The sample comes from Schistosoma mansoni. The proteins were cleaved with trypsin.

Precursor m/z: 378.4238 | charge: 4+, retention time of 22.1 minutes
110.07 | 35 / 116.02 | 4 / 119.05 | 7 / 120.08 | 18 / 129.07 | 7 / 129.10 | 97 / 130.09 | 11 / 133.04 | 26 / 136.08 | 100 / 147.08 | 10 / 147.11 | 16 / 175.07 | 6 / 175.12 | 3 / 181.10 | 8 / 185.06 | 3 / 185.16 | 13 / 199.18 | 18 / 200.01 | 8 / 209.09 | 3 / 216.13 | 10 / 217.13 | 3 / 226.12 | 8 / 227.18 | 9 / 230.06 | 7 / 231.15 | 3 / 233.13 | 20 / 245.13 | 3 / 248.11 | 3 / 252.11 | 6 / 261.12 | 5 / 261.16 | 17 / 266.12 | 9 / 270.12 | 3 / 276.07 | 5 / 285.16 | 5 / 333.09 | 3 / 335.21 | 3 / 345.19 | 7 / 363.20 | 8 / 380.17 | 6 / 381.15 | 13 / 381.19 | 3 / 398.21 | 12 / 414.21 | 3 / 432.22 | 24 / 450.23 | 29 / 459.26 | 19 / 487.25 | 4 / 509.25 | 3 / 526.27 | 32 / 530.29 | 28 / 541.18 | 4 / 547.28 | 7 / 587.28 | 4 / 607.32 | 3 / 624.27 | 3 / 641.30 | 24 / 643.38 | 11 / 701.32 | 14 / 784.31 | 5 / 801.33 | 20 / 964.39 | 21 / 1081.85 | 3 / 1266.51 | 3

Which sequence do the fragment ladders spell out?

A precursor at m/z 378.4238 with charge 4+ means a neutral mass of 1509.666 Da.

The y-ion series, read from the C-terminus, with a start of 19.018 (water plus a proton):
y1 147.11: +128.09 = K
y2 261.16: +114.05 = N
y3 398.21: +137.05 = H
y? 526.27: +128.06 = a gap, perhaps Q, or A + G
y? 641.30: +115.03 = D
y? 801.33: +160.03 = C(+57.02)
y? 964.39: +163.06 = Y
The whole peptide (MH+) lies 546.28 above the last y ion, matching a gap, left open

b series, read from the N-terminus, beginning at a proton (1.007):
b2 175.07: +174.06 = maybe S + S
b4 450.23: +275.16 = a gap, perhaps F + K
b5 547.28: +97.05 = P

Putting the steps together: <174.06><275.16>PYC(+57.02)D<128.06>HNK. This is not a full sequence.

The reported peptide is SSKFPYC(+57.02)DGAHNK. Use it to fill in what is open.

The gap of 174.06 is SS, calculated 174.064.
The gap of 275.16 is KF, calculated 275.163.
The gap of 128.06 is GA, calculated 128.059.
Its calculated mass is 1509.667 Da, and the precursor gives 1509.666.

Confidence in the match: 0.99
Ion assignments: immonium H 110.07 | immonium F 120.08 | GA internal 129.07 | y1-H2O 129.10 | y1-NH3 130.09 | immonium C(cam) 133.04 | immonium Y 136.08 | a2 147.08 | y1 147.11 | b2 175.07 | SK internal 216.13 | FP-CO internal 217.13 | PY-CO internal 233.13 | FP internal 245.13 | HN internal 252.11 | PY internal 261.12 | y2 261.16 | GAH internal 266.12 | C(+57.02)D internal 276.07 | b3-H2O 285.16 | C(+57.02)DG internal 333.09 | SKF-H2O internal 345.19 | SKF internal 363.20 | GAHN internal 380.17 | DGAH internal 381.15 | y3-NH3 381.19 | y3 398.21 | b4-H2O 432.22 | b4 450.23 | y5-NH3 509.25 | y5 526.27 | b5 547.28 | y6-NH3 624.27 | y6 641.30 | y7-NH3 784.31 | y7 801.33 | y8 964.39